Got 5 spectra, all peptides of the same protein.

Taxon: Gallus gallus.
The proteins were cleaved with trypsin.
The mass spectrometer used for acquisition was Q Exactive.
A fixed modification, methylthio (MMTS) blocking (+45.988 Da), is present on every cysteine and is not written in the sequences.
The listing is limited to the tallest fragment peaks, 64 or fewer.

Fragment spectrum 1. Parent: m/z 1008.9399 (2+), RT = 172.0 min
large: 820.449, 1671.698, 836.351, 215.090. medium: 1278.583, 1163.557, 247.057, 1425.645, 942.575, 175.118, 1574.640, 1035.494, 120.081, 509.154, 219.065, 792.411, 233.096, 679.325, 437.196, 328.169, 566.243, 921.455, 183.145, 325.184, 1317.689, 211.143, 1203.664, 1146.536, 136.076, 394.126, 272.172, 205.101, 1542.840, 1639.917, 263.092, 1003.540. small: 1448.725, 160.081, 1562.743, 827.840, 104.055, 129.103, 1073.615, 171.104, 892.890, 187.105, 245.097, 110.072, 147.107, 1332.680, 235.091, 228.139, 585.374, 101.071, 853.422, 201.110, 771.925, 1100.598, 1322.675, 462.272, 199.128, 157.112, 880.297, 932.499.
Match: MTLPCFDQNELLECIR
Probability correct: 0.99
Ion assignments: 175.118 [y1+], 437.196 [y3+], 566.243 [y4+], 679.325 [y5+], 792.411 [y6+], 921.455 [y7+], 1035.494 [y8+], 1163.557 [y9+], 1278.583 [y10+], 1425.645 [y11+], 1574.640 [y12+], 1671.698 [y13+], 836.351 [y13++], 892.890 [y14++], 233.096 [b2+], 1146.536 [y9-NH3+], 827.840 [y13-NH3++], 328.169 [b3-H2O+], 205.101 [a2+], 211.143 [int LP], 247.057 [int PC], 394.126 [int PCF], 509.154 [int PCFD], 101.071 [Q immonium], 104.055 [M immonium], 120.081 [F immonium]

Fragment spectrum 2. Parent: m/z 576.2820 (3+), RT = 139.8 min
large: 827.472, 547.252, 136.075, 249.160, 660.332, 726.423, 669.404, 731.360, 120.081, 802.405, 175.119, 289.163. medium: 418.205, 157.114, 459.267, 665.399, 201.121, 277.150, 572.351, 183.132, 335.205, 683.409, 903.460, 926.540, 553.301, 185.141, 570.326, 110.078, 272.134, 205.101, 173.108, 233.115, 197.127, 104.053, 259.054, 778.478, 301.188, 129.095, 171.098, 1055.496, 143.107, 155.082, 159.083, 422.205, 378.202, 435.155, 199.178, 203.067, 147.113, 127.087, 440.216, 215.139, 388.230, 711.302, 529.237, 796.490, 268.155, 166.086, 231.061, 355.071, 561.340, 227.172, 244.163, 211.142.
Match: YITMSDLTAALEENR
Probability correct: 0.99
Ion assignments: 175.119 [y1+], 289.163 [y2+], 418.205 [y3+], 547.252 [y4+], 660.332 [y5+], 731.360 [y6+], 802.405 [y7+], 903.460 [y8+], 378.202 [b3+], 711.302 [b6+], 272.134 [y2-NH3+], 529.237 [y4-H2O+], 249.160 [a2+], 435.155 [int TMSD], 104.053 [M immonium], 136.075 [Y immonium]

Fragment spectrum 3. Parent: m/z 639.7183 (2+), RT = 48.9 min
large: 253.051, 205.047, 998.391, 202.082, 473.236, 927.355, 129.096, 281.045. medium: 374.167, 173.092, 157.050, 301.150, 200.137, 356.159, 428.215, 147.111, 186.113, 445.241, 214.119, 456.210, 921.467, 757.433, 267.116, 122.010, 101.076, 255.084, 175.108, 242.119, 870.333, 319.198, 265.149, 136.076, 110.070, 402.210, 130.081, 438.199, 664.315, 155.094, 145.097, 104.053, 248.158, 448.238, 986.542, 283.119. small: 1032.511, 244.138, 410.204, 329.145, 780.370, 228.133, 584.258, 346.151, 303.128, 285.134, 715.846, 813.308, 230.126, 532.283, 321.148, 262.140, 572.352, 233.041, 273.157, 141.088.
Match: CMAGGCSEEATK
Probability correct: 0.99
Ion assignments: 147.111 [y1+], 248.158 [y2+], 319.198 [y3+], 448.238 [y4+], 664.315 [y6+], 813.308 [y7+], 870.333 [y8+], 927.355 [y9+], 998.391 [y10+], 281.045 [b2+], 122.010 [a1+], 253.051 [a2+], 104.053 [M immonium]

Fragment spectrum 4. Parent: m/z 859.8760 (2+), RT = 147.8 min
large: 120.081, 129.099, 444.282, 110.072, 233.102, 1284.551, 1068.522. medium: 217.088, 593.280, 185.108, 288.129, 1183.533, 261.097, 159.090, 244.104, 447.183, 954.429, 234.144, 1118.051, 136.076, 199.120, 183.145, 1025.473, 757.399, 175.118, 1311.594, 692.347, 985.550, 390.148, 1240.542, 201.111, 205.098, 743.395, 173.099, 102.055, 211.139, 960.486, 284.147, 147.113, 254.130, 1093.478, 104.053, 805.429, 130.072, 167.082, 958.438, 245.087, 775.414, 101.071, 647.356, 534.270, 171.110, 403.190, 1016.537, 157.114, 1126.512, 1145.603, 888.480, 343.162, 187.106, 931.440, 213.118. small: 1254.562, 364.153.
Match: EMFGAGTACIVCPISK
Probability correct: 0.99
Ion assignments: 147.113 [y1+], 234.144 [y2+], 444.282 [y4+], 593.280 [y5+], 692.347 [y6+], 805.429 [y7+], 954.429 [y8+], 1025.473 [y9+], 1126.512 [y10+], 1183.533 [y11+], 1254.562 [y12+], 1311.594 [y13+], 390.148 [b3-H2O+], 102.055 [a1+], 104.053 [M immonium], 120.081 [F immonium]
Likely also present: EDVKPGDQLMFSYTHILMETNPLQISHYK, charge 4, m/z 859.42; its peaks: 534.270 [y4+], 647.356 [y5+], 775.414 [y6+], 985.550 [y8+]

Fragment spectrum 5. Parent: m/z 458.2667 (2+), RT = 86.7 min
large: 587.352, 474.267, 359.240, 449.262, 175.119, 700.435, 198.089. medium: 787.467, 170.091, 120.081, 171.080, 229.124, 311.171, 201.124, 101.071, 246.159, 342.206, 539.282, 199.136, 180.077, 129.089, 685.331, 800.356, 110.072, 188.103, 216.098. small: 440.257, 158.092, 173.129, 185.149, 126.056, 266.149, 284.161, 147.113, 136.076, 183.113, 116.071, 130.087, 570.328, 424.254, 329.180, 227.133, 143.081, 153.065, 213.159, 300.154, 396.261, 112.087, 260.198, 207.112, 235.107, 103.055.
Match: QSILDLAR
Probability correct: 0.99
Ion assignments: 175.119 [y1+], 246.159 [y2+], 359.240 [y3+], 474.267 [y4+], 587.352 [y5+], 700.435 [y6+], 787.467 [y7+], 216.098 [b2+], 329.180 [b3+], 158.092 [y1-NH3+], 229.124 [y4-NH3++], 570.328 [y5-NH3+], 342.206 [y6-NH3++], 198.089 [b2-H2O+], 311.171 [b3-H2O+], 424.254 [b4-H2O+], 539.282 [b5-H2O+], 101.071 [a1+], 188.103 [a2+], 449.262 [prec-H2O++], 173.129 [int SI-CO], 183.113 [int SI-H2O], 201.124 [int SI], 300.154 [int DLA], 112.087 [R-NH3 immonium]

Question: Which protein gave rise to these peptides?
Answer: Branched-chain-amino-acid aminotransferase (BCAT1, A0A8V0YKJ7).

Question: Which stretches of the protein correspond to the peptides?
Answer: CMAGGCSEEATK (8-19), MTLPCFDQNELLECIR (146-161), QSILDLAR (311-318), YITMSDLTAALEENR (329-343), EMFGAGTACIVCPISK (346-361).

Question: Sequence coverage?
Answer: They account for 67 of the protein's 405 residues (17%).